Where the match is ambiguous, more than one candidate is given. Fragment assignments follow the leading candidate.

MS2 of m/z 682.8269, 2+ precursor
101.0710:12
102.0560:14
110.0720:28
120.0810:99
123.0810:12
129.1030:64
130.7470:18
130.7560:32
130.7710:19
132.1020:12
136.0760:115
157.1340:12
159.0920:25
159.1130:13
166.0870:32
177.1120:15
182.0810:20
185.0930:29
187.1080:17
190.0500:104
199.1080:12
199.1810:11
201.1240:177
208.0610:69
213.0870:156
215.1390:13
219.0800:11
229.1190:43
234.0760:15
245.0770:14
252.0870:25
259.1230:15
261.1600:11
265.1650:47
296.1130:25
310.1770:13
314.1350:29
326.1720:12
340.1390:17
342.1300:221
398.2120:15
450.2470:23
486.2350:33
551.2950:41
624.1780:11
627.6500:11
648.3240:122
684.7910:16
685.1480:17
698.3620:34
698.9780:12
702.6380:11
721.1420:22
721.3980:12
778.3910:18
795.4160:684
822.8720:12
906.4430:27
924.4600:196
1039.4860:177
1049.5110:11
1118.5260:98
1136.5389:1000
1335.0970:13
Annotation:
166.0870: y1 +F
450.2470: y3 +RQ
551.2950: y4 +T
698.3620: y5 +F
795.4160: y6 +P
398.2120: y6^2+
924.4600: y7 +E
1039.4860: y8 +D
1136.5389: y9 +P
229.1190: b2 +DL
326.1720: b3 +P
778.3910: y6-NH3
906.4430: y7-H2O
1118.5260: y9-H2O
201.1240: a2
185.0930: int. PD-CO
213.0870: int. PD
245.0770: int. DE
342.1300: int. PDE
101.0710: immonium Q
102.0560: immonium E
120.0810: immonium F
Best hit: DLPDEPFTRQF (confident)
Mass error: -1.2 ppm
Bond coverage: 8 of 10
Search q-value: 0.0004
Protein: Ankyrin repeat domain-containing protein 27 (ANKRD27, Q96NW4)
Protein positions: 929-939
Observed mass: 1363.639 Da
Order taken from the database: D1-L2, R9-Q10

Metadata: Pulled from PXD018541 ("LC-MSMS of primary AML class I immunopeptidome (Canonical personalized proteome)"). The sample under study is from Homo sapiens. The study sought tumor-specific antigens for an anti-leukemia vaccine by deep profiling of MHC class I-presented peptides from primary acute myeloid leukemia samples of 19 patients. Immunopeptidomes were searched against personalized canonical proteomes derived from each patient's RNA sequencing. One patient sample was expanded as a xenograft tumor in immunodeficient mice. Experimental condition: material: xenograft tumor from NSG mouse; clinical group: acute myeloid leukemia; extract: MHC class I peptides. Take into account that no protease digestion was applied to these peptides. What were the spectra measured on? Q Exactive HF.